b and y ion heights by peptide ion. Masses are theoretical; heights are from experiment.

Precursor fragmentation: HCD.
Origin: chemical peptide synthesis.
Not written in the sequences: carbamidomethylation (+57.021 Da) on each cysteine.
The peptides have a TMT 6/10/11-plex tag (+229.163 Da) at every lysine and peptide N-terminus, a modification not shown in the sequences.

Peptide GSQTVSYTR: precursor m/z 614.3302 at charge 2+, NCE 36
175.119	100	y(1)
287.192	12	b(1)
374.224	14	b(2)
439.230	7	y(3)
502.282	24	b(3)
526.262	12	y(4)
603.330	77	b(4)
625.330	9	y(5)
702.398	48	b(5)
789.430	77	b(6)
941.469	18	y(8)
952.494	41	b(7)
1053.541	30	b(8)

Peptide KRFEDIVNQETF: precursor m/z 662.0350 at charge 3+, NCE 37
166.086	22	y(1)
267.134	15	y(2)
372.268	1	b(2)(2+)
510.324	5	b(4)(2+)
567.837	100	b(5)(2+)
624.379	36	b(6)(2+)
673.913	36	b(7)(2+)
730.935	81	b(8)(2+)
794.964	34	b(9)(2+)
859.486	23	b(10)(2+)
910.009	1	b(11)(2+)
1134.667	4	b(5)
1247.751	2	b(6)
1346.820	1	b(7)
1460.863	2	b(8)

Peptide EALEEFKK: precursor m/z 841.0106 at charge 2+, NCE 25
359.213	47	b(1)
376.276	65	y(1)
430.250	36	b(2)
505.326	33	y(4)(2+)
543.334	41	b(3)
653.376	35	b(7)(2+)
661.908	100	y(7)(2+)
672.377	63	b(4)
733.534	27	y(2)
801.419	49	b(5)
880.602	65	y(3)
948.488	26	b(6)
1009.645	43	y(4)
1138.687	52	y(5)
1251.771	27	y(6)
1305.745	47	b(7)
1322.808	60	y(7)

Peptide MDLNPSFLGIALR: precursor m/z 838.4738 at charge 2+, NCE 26
175.119	30	y(1)
288.203	3	y(2)
359.240	6	y(3)
361.211	29	b(1)
476.238	100	b(2)
529.346	7	y(5)
589.322	27	b(3)
642.430	6	y(6)
703.365	66	b(4)
789.498	3	y(7)
876.530	4	y(8)
887.449	6	b(6)
973.583	53	y(9)
1034.518	8	b(7)
1087.626	19	y(10)
1147.602	9	b(8)
1200.710	49	y(11)
1204.623	7	b(9)
1315.737	18	y(12)
1317.707	8	b(10)
1501.829	10	b(12)

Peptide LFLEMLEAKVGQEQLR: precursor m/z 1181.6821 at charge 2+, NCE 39
175.119	32	y(1)
288.203	7	y(2)
343.254	100	b(1)
416.262	26	y(3)
490.323	93	b(2)
545.304	10	y(4)
593.859	4	y(8)(2+)
603.407	45	b(3)
629.377	10	y(9)(2+)
673.363	5	y(5)
693.899	5	y(10)(2+)
730.384	32	y(6)
732.449	83	b(4)
750.441	7	y(11)(2+)
767.459	7	b(9)(2+)
815.961	19	y(12)(2+)
816.994	5	b(10)(2+)
829.453	23	y(7)
863.490	53	b(5)
909.534	4	b(12)(2+)
974.055	11	b(13)(2+)
976.574	19	b(6)
1010.559	7	y(15)(2+)
1038.084	6	b(14)(2+)
1105.616	26	b(7)
1176.654	8	b(8)
1186.711	11	y(8)
1257.748	25	y(9)
1386.790	12	y(10)
1499.874	12	y(11)
1630.915	11	y(12)
1759.957	6	y(13)

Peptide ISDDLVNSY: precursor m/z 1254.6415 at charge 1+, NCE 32
343.254	16	b(1)
430.286	7	b(2)
545.313	27	b(3)
660.340	100	b(4)
773.424	64	b(5)
872.493	45	b(6)
986.536	30	b(7)
1073.568	11	b(8)

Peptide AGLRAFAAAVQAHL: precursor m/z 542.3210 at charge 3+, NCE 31
120.081	4	imm(F)
269.161	45	y(2)
301.207	1	b(1)
314.211	5	b(4)(2+)
340.198	9	y(3)
358.229	1	b(2)
458.782	1	b(7)(2+)
468.257	2	y(4)
471.313	2	b(3)
494.301	6	b(8)(2+)
529.819	39	b(9)(2+)
567.325	2	y(5)
579.353	42	b(10)(2+)
638.362	2	y(6)
643.383	100	b(11)(2+)
678.901	95	b(12)(2+)
709.399	3	y(7)
780.436	1	y(8)
1058.631	4	b(9)
1157.699	4	b(10)

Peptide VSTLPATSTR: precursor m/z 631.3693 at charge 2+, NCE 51
175.119	96	y(1)
276.167	14	y(2)
329.239	52	b(1)
363.199	12	y(3)
416.271	62	b(2)
464.246	6	y(4)
517.318	100	b(3)
535.283	4	y(5)
630.402	55	b(4)
632.336	16	y(6)
727.455	3	b(5)
745.420	4	y(7)
798.492	3	b(6)
846.468	2	y(8)
933.500	4	y(9)

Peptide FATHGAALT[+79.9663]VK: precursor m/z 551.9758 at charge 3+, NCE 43
343.695	48	b(4)(2+)
372.206	100	b(5)(2+)
376.276	54	y(1)
377.239	8	b(1)
407.724	37	b(6)(2+)
443.243	11	b(7)(2+)
448.276	19	b(2)
475.344	23	y(2)
549.323	47	b(3)
656.358	1	y(3)
686.382	3	b(4)
743.404	4	b(5)
814.441	2	b(6)

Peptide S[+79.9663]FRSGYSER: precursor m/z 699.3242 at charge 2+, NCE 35
175.119	100	y(1)
304.162	5	y(2)
391.194	3	y(3)
397.169	7	b(1)
427.709	1	y(7)(2+)
501.244	17	y(8)(2+)
554.257	5	y(4)
611.278	9	y(5)
612.268	3	b(8)(2+)
698.310	19	y(6)
1001.480	2	y(8)